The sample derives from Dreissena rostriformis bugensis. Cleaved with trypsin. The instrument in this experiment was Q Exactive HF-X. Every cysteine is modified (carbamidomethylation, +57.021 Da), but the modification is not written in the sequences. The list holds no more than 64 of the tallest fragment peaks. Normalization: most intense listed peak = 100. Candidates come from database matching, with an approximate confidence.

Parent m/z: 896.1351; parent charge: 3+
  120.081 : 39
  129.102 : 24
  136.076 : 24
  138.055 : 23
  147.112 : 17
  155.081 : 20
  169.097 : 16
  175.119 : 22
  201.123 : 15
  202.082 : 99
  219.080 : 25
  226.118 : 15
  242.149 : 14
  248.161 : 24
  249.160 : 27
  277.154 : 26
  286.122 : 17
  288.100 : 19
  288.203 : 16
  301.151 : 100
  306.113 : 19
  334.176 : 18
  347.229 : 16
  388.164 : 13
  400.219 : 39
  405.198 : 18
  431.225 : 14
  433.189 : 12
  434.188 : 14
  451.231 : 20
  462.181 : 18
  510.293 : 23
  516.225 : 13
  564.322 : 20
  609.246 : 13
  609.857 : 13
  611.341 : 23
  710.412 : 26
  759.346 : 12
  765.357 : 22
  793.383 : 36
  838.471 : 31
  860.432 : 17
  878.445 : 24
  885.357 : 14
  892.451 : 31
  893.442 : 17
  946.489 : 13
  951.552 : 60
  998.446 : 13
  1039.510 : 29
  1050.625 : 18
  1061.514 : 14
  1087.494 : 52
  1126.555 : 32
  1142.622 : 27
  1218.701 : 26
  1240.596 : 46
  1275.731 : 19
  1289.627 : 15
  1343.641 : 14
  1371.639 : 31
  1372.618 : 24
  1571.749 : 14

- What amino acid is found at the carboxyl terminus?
  Lysine, i.e. K.

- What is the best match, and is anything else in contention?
  LYTAMGQIPMGFTGPAVLQVTYVTK - confident, 99%

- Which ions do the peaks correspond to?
  120.08 -> imm. F; 129.10 -> y1-H2O; 136.08 -> imm. Y; 147.11 -> y1; 226.12 -> internal-GPA; 248.16 -> y2; 249.16 -> a2; 277.15 -> b2; 286.12 -> internal-PMG; 347.23 -> y3; 388.16 -> internal-AMGQ; 431.23 -> b4-H2O; 433.19 -> internal-PMGF; 510.29 -> y4; 609.86 -> y11++; 611.34 -> y5; 710.41 -> y6; 765.36 -> b7; 838.47 -> y7; 860.43 -> b8-H2O; 878.45 -> b8; 951.55 -> y8; 1050.63 -> y9; 1218.70 -> y11; 1275.73 -> y12

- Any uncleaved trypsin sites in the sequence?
  There are none.

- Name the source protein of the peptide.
  Uncharacterized protein (DPMN_097920, A0A9D4LBC7, Dreissena polymorpha), residues 113 to 137.

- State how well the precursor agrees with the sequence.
  From the calculated m/z, 896.1376, an error of -2.8 ppm follows.

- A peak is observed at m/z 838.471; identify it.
  The signal at m/z 838.471 corresponds to y7, namely the last 7 residues (QVTYVTK), charge 1+.